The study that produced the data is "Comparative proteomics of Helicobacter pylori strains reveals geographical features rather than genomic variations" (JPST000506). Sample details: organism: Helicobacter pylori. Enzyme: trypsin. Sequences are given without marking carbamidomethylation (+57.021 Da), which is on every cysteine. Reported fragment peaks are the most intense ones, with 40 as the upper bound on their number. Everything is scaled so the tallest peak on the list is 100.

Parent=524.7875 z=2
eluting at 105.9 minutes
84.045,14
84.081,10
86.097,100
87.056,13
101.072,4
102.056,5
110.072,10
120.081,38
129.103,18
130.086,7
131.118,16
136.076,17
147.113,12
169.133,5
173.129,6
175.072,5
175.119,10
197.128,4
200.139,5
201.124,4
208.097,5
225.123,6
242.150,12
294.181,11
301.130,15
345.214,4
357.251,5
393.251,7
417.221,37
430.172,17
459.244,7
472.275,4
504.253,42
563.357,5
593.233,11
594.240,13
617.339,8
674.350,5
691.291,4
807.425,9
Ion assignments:
m/z 86.097: immonium L/I
m/z 120.081: immonium F
m/z 129.103: y1-H2O
m/z 84.045: immonium E-H2O
m/z 242.150: b2
m/z 147.113: y1
m/z 294.181: y2
m/z 84.081: immonium K-NH3
m/z 807.425: y7
m/z 130.086: y1-NH3
m/z 459.244: y8-H2O^2
m/z 393.251: y3
m/z 225.123: b2-NH3
m/z 102.056: immonium E
m/z 563.357: y5
m/z 101.072: immonium Q
Sequence: LQEDGIVFK (prob. 99%)
Mods: none; Molecular formula: C48H77N11O15; Monoisotopic mass: 1047.5601 Da; Error: +0.4 ppm; Intensity explained: 50%; Source protein: Queuine tRNA-ribosyltransferase (tgt, O08314); Location: 105-113; Organism: Helicobacter pylori; Precursor neutral mass: 1047.560 Da
Another precursor seems to contribute: YHEYPFNLSGGQR (3+), giving y1 175.119, b2 301.130, y4 417.221, b3 430.172, y5 504.253, b4 593.233, y6 617.339